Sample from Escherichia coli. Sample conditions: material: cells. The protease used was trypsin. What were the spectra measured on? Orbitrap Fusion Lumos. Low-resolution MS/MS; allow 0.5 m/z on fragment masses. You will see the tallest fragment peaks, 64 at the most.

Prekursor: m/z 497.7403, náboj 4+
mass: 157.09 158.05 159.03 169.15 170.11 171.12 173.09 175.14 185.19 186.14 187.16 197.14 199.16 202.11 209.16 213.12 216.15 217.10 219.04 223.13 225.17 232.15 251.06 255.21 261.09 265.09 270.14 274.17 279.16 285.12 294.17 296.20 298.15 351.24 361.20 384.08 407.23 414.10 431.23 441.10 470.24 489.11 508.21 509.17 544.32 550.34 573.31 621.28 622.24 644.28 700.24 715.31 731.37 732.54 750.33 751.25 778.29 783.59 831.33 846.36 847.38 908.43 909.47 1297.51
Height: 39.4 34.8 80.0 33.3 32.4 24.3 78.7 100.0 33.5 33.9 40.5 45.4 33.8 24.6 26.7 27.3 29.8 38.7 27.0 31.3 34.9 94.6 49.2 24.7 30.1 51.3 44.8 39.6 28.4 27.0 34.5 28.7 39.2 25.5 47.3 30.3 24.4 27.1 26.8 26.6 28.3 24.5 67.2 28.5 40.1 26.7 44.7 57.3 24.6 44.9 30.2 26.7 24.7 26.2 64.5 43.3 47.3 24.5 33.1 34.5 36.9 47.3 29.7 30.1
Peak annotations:
- y1 +R, 175.14
- y2 +G, 232.15
- y3 +E, 361.20
- y4 +F, 508.21
- y5 +L, 621.28
- y6 +E, 750.33
- y1-H2O, 157.09
- a2, 265.09
- imm(W), 159.03
- y4 isotope, 509.17
- y5 isotope, 622.24
Call: YEWKATDESKELFEGR, 90%
Molecular formula: C89H130N22O30; Precursor error: -0.1 ppm; Matched intensity: 27%; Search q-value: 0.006; Protein: Catalase-peroxidase 1 (katG1, Q7A978); Position in protein: 651-666; Precursor neutral mass: 1986.932 Da; Residues whose order the peaks leave open: Y1-K10